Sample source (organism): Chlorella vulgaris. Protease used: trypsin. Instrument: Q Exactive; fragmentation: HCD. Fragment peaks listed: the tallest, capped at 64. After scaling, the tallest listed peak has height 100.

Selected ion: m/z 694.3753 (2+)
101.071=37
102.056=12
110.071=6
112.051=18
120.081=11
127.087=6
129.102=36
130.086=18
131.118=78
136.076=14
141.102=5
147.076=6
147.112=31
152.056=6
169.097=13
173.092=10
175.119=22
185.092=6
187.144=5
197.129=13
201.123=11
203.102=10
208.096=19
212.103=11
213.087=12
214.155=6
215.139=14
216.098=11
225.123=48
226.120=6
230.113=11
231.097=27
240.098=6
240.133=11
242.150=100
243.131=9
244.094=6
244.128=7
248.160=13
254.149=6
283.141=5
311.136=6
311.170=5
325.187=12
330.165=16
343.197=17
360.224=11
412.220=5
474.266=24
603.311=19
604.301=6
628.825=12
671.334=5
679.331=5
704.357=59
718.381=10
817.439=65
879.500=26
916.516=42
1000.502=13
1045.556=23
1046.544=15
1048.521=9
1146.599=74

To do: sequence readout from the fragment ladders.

Precursor neutral mass is 1386.736 Da (m/z 694.3753, charge state 2+).

y series, read from the C-terminus, starting from water plus a proton (19.018):
y1 147.112: +128.094 = K
y3 360.224: +213.112 = a gap that could be G + R, or N + V
y4 474.266: +114.042 = N
y5 603.311: +129.045 = E
y6 704.357: +101.046 = T
y7 817.439: +113.082 = L/I
y8 916.516: +99.077 = V
y9 1045.556: +129.040 = E
y10 1146.599: +101.043 = T
MH+ - last y ion: 241.14 = a gap that could be L/I + Q

For the b series, read from the N-terminus and start from a proton (1.007):
b2 242.150: +241.143 = a gap that could be L/I + Q
b3 343.197: +101.047 = T

Together the steps give [gap 241.143]TEVLTEN[gap 213.112]K, with each open stretch written as its mass. L is written for L/I.

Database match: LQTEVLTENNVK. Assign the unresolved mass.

LQ accounts for the 241.143 gap (calc. 241.143).
NV accounts for the 213.112 gap (calc. 213.111).
Total: 1386.735 Da calculated, 1386.736 Da from the precursor.

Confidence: secure, 99%
Fragment ions:
m/z 101.071: imm. Q
m/z 102.056: imm. E
m/z 129.102: y1-18
m/z 130.086: y1-17
m/z 147.112: y1
m/z 187.144: internal LT-28
m/z 197.129: internal LT-18
m/z 203.102: internal TE-28
m/z 212.103: internal QT-18
m/z 213.087: internal TE-18
m/z 214.155: a2
m/z 215.139: internal LT
m/z 216.098: internal EN-28
m/z 225.123: b2-17
m/z 230.113: internal QT
m/z 231.097: internal TE
m/z 242.150: b2
m/z 244.094: internal EN
m/z 325.187: b3-18
m/z 330.165: internal TEV
m/z 343.197: b3
m/z 360.224: y3
m/z 474.266: y4
m/z 603.311: y5
m/z 628.825: y11-18^2
m/z 704.357: y6
m/z 817.439: y7
m/z 916.516: y8
m/z 1045.556: y9
m/z 1146.599: y10